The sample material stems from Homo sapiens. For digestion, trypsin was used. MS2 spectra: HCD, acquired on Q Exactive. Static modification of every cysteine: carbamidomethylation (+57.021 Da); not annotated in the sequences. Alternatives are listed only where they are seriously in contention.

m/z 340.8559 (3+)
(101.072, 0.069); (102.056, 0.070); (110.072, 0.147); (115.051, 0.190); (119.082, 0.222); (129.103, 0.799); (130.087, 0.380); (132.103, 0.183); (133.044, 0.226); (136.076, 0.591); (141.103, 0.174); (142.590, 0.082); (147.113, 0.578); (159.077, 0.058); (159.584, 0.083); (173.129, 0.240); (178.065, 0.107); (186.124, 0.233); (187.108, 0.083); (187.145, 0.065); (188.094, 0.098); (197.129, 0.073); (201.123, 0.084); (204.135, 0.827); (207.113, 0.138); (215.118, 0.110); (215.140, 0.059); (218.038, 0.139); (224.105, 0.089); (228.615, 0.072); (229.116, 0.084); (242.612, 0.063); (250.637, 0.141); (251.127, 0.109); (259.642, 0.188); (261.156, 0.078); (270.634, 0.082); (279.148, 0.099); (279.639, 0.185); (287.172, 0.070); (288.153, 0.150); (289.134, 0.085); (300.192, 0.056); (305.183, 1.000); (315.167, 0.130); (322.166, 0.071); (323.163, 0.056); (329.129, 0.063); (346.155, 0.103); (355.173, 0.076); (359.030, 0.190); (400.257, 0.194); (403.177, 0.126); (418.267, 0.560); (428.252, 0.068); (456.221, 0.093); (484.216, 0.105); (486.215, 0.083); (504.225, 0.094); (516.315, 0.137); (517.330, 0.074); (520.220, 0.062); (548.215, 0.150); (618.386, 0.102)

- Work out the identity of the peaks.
  305.183 [y3], 204.135 [y2], 129.103 [y1-H2O], 147.113 [y1], 418.267 [y4], 130.087 [y1-NH3], 186.124 [y2-H2O], 133.044 [a1], 400.257 [y4-H2O], 288.153 [y3-NH3], 403.177 [b2], 618.386 [y6], 504.225 [b3], 201.123 [y4-NH3²⁺], 187.108 [y2-NH3], 486.215 [b3-H2O], 197.129 [int. LT-H2O], 287.172 [y3-H2O], 187.145 [int. LT-CO], 215.140 [int. LT], 159.077 [int. TG]

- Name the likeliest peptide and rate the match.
  1. CK(+114.04)TVLTGK, probability 0.99

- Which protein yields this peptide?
  DNA polymerase delta catalytic subunit (POLD1, P28340), residues 991 to 998.